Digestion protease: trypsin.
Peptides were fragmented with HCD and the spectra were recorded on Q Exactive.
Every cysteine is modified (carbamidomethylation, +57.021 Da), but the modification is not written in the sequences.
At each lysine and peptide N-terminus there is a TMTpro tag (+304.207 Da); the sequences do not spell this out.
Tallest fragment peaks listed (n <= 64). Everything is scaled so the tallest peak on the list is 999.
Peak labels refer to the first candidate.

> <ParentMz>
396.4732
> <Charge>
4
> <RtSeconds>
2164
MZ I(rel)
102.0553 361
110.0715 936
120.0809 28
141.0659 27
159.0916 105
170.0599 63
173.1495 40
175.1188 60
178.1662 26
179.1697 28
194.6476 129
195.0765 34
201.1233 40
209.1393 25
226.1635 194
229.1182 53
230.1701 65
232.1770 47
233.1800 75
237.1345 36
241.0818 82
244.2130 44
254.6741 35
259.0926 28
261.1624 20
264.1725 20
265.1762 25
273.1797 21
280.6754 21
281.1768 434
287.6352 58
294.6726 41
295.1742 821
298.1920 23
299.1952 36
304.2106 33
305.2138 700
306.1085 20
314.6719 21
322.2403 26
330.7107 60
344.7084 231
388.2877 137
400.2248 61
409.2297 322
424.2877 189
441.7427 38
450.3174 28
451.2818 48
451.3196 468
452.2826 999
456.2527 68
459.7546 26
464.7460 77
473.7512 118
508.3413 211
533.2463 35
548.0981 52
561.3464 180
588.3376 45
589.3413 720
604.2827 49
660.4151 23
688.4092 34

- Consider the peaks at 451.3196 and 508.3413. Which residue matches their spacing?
  The match is glycine (G): gap 57.0217, residue mass 57.0215.

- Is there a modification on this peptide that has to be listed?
  The answer is no.

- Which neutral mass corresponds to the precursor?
  The expression (m/z − 1.00728) × 4 evaluates to 1581.864 Da.

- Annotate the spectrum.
  451.32: y1 | 226.16: y1²⁺ | 508.34: y2 | 254.67: y2²⁺ | 452.28: b1 | 589.34: b2 | 295.17: b2²⁺ | 688.41: b3 | 344.71: b3²⁺ | 409.23: b4²⁺ | 473.75: b5²⁺ | 400.22: b4-H2O²⁺ | 464.75: b5-H2O²⁺ | 424.29: a1 | 561.35: a2 | 660.42: a3 | 201.12: internal VE-CO | 209.14: internal HV-CO | 229.12: internal VE | 237.13: internal HV | 241.08: internal EE-H2O | 259.09: internal EE | 102.06: immonium E | 110.07: immonium H | 120.08: immonium F | 305.21: cleaved tag

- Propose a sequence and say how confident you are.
  FHVEEEGK
Match probability: 99%